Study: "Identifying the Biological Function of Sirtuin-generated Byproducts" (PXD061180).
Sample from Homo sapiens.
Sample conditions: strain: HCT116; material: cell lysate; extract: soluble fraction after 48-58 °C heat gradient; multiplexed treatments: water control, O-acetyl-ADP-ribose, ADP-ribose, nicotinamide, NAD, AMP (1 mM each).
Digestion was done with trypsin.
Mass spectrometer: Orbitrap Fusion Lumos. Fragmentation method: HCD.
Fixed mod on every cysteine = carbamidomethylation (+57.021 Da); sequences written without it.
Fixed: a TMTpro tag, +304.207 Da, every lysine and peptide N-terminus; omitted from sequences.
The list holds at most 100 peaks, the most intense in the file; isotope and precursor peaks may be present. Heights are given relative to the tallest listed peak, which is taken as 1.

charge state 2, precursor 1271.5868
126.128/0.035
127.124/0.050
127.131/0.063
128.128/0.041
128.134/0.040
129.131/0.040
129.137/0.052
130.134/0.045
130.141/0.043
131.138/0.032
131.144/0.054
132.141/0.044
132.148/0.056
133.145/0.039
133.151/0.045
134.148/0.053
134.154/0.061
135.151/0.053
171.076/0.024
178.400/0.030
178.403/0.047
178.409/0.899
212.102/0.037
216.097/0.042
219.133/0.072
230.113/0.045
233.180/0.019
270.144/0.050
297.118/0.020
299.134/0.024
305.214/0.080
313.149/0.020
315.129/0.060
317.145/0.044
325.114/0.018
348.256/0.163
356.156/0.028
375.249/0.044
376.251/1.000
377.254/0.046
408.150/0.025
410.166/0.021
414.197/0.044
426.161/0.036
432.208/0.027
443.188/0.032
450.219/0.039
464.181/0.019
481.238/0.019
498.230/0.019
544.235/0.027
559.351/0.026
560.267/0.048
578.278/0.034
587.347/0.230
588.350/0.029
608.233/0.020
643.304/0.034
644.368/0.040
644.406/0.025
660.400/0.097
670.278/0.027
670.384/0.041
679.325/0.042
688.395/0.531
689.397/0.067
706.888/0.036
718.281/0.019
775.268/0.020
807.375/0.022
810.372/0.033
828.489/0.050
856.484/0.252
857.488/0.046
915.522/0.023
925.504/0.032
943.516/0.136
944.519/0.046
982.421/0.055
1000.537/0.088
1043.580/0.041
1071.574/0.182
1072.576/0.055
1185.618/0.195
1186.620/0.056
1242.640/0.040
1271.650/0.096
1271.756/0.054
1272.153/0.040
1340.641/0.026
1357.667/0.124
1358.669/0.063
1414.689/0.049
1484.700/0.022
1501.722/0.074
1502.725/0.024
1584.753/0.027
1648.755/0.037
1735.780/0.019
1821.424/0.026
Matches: {"APNTPASGANGDGSM[Oxidation]SQTQSGSTV": 0.99}
Mods: oxidation on M15
Theoretical neutral mass: 2541.1574 Da
Explained intensity: 74%
Cleavages seen: 18 of 23
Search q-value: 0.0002
Taxon: Achromobacter lyticus
Specificity: one end was not made by the enzyme
Order not fixed by the main ion series: P2-N3, P5-A6, S20-S22, T23-V24
Fragment annotation: 376.25 b1; 688.40 b4; 856.48 b6; 587.35 b3; 1185.62 b10; 1071.57 b9; 348.26 a1; 943.52 b7; 1357.67 b12; 660.40 a4; 1000.54 b8; 305.21 intact tag; 1501.72 b14; 219.13 y2; 689.40 b4+i; 1358.67 b12+i; 127.13 reporter; 134.15 reporter; 1186.62 b10+i; 132.15 reporter; 1072.58 b9+i; 131.14 reporter; 135.15 reporter; 134.15 reporter; 129.14 reporter; 127.12 reporter; 270.14 internal-TPA; 828.49 a6; 1414.69 b13; 560.27 y6-H2O; 857.49 b6+i; 944.52 b7+i; 377.25 b1+i; 230.11 internal-QT; 130.13 reporter; 133.15 reporter; 132.14 reporter; 317.15 internal-SQT; 130.14 reporter; 679.33 y7; 216.10 internal-NT; 128.13 reporter; 1043.58 a9; 670.38 b4-H2O; 1242.64 b11; 129.13 reporter; 128.13 reporter; 133.15 reporter; 450.22 y5; 1648.76 b15; 212.10 internal-PN; 126.13 reporter; 578.28 y6; 131.14 reporter; 925.50 b7-H2O; 588.35 b3+i; 1584.75 b15-CH4SO; 432.21 y5-H2O; 1340.64 b12-NH3; 559.35 a3; 1502.73 b14+i; 299.13 internal-SQT-H2O; 915.52 a7; 1484.70 b14-NH3; 313.15 internal-PNT; 1735.78 b16; 498.23 internal-PASGAN; 464.18 internal-M[Oxidation]SQT; 481.24 internal-PNTPA